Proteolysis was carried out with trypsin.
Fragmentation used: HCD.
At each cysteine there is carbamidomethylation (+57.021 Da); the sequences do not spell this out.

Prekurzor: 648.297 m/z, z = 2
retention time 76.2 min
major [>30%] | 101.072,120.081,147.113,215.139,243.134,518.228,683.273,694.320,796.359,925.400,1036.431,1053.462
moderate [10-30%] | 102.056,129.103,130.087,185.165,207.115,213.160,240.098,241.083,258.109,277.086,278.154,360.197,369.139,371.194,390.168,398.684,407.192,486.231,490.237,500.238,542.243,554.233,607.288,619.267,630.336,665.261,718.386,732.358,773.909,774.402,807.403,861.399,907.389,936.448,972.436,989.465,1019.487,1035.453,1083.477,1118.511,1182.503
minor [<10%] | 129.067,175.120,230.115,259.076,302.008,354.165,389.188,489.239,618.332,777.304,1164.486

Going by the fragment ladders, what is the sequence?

Converting the precursor at m/z 648.297 (2+) to neutral mass gives 1294.579 Da.

y series from the C-terminal end, starting value H2O + H+ (19.018):
y1 147.113: +128.095 = K
y2 278.154: +131.041 = M
y3 407.192: +129.038 = E
y4 554.233: +147.041 = M(+15.99)
y5 683.273: +129.040 = E
y6 796.359: +113.086 = L/I
y7 925.400: +129.041 = E
y8 1053.462: +128.062 = Q
y9 1182.503: +129.041 = E
Between the last y ion and the whole peptide (MH+): 113.08 = L/I

Series: b; read from: N-terminus; start: a proton (1.007):
b2 243.134: +242.127 = a gap (could be E + L/I, or K + N, in either order)
b3 371.194: +128.060 = Q
b4 500.238: +129.044 = E

Calculated mass 1294.578 Da; matched peptide IEQEIEM[Oxidation]EMK. These steps cannot tell L from I.

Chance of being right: 99%
Identified fragments: {"101.072": "immonium Q", "102.056": "immonium E", "129.103": "y1-H2O", "130.087": "y1-NH3", "147.113": "y1", "215.139": "a2", "230.115": "int. EQ-CO", "240.098": "int. EQ-H2O", "243.134": "b2", "258.109": "int. EQ", "259.076": "int. EM[Oxidation]-H2O", "277.086": "int. EM[Oxidation]", "278.154": "y2", "354.165": "b3-NH3", "371.194": "b3", "389.188": "y3-H2O", "390.168": "y3-NH3", "398.684": "y6(2+)", "407.192": "y3", "490.237": "y4-CH4SO", "500.238": "b4", "518.228": "y8-H2O(2+)", "554.233": "y4", "665.261": "y5-H2O", "683.273": "y5", "732.358": "y6-CH4SO", "796.359": "y6", "861.399": "y7-CH4SO", "907.389": "y7-H2O", "925.400": "y7", "989.465": "y8-CH4SO", "1035.453": "y8-H2O", "1036.431": "y8-NH3", "1053.462": "y8", "1118.511": "y9-CH4SO", "1164.486": "y9-H2O", "1182.503": "y9"}
Probable co-eluting peptide: LVM[Oxidation]ELSGEM[Oxidation]VR, charge 2, m/z 648.32; its peaks: y1 175.120, b2 213.160, b3 360.197, b4 489.239, y5 607.288, y6 694.320, y7 807.403, y8 936.448, y9 1083.477